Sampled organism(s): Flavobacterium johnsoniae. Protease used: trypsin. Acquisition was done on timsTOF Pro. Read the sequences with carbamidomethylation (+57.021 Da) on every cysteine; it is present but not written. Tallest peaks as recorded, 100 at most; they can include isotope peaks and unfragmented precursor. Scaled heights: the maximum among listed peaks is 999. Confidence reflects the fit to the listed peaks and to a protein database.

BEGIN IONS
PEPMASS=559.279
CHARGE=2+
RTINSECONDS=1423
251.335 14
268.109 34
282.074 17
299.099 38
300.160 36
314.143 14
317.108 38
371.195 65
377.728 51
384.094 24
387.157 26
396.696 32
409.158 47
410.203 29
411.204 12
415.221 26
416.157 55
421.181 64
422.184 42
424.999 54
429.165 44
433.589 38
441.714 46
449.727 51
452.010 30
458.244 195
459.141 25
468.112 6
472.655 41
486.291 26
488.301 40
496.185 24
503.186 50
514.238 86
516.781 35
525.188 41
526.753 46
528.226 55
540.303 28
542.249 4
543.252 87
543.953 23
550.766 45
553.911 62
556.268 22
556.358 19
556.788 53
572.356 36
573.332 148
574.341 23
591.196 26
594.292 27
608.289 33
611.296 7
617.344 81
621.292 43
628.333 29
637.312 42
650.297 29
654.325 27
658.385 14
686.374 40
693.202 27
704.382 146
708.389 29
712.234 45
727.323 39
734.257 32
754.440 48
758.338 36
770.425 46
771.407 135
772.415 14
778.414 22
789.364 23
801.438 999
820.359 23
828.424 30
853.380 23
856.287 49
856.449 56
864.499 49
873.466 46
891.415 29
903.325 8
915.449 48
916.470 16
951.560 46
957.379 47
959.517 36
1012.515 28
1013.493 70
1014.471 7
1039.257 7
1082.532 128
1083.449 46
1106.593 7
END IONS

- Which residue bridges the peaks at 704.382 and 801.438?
  Gap: 97.056 | Match: proline (P) | Residue mass: 97.053

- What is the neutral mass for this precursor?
  The calculation (m/z − 1.00728) × 2 returns 1116.543 Da.

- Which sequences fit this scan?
  DSNPSEDIIK
Conf.: strong, 90%
Also possible: nothing close

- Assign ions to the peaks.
  b3-H2O at 299.099, b3 at 317.108, y8-NH3^2 at 449.727, y8^2 at 458.244, y4 at 488.301, precursor-NH3^2 at 550.766, y5 at 617.344, y6-H2O at 686.374, y6 at 704.382, y7 at 801.438

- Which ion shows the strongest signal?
  m/z 801.438: y7, the last 7 residues (PSEDIIK), charge 1+.

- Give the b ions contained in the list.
  b3.